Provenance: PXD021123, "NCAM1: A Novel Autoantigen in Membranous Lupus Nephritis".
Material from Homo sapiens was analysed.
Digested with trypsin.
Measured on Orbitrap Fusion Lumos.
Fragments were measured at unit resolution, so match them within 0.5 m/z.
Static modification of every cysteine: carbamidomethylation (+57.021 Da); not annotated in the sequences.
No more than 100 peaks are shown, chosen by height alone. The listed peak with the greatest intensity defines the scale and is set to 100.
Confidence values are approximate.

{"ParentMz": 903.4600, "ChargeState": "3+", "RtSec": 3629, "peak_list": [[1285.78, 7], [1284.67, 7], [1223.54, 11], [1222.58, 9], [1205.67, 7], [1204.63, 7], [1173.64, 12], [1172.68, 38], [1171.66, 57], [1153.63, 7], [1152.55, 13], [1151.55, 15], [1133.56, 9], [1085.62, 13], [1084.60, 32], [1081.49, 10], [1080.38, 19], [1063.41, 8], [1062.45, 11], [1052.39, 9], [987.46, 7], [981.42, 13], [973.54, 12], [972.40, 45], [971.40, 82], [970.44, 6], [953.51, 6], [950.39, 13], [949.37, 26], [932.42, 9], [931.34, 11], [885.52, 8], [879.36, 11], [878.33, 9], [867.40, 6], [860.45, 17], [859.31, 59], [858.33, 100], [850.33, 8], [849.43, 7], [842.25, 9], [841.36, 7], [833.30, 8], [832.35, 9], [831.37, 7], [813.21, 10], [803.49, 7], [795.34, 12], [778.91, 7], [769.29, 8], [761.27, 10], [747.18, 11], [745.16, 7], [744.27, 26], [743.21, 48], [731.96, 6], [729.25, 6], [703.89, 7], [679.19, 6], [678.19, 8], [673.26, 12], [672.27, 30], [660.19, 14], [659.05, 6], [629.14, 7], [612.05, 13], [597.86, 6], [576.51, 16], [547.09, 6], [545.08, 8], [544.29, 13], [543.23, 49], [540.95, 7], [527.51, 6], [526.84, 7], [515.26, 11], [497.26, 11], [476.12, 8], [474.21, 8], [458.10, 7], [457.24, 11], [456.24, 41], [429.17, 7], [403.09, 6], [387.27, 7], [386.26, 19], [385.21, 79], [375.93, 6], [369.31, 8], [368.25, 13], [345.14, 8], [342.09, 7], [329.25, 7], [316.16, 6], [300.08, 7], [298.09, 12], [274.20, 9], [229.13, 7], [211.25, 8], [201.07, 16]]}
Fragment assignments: 385.21 = y3+ +PLR; 456.24 = y4+ +A; 543.23 = y5+ +S; 672.27 = y6+ +Q(deam); 743.21 = y7+ +A; 858.33 = y8+ +D; 971.40 = y9+ +L; 1084.60 = y10+ +L; 1171.66 = y11+ +S; 1284.67 = y12+ +I; 515.26 = b5+; 678.19 = b6+ +Y; 878.33 = b8+ +SL; 949.37 = b9+ +A; 1080.38 = b10+ +M; 1151.55 = b11+ +A; 1222.58 = b12+ +A; 769.29 = b15++ +SDI; 841.36 = y8-NH3+; 953.51 = y9-H2O+; 660.19 = b6-H2O+; 747.18 = b7-H2O+; 931.34 = b9-H2O+; 1062.45 = b10-H2O+; 850.33 = a8+; 1052.39 = a10+; 386.26 = y3+ iso1; 457.24 = y4+ iso1; 544.29 = y5+ iso1; 673.26 = y6+ iso1; 744.27 = y7+ iso1; 859.31 = y8+ iso1; 950.39 = b9+ iso1; 1063.41 = b10-H2O+ iso1; 1081.49 = b10+ iso1; 1085.62 = y10+ iso1; 1152.55 = b11+ iso1; 1172.68 = y11+ iso1
ID: VAGTWYSLAMAASDISLLDAQ(deam)SAPLR (high, 90%)
Elemental formula: C120H190N30O39S
Monoisotopic mass: 2707.3527 Da
Mass error: +2.0 ppm
Matched intensity: 63%
Bond coverage: 17 of 25
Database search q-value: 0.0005
Measured neutral mass: 2707.358 Da
Order taken from the database: V1-W5, S7-L8, S13-D14, P24-R26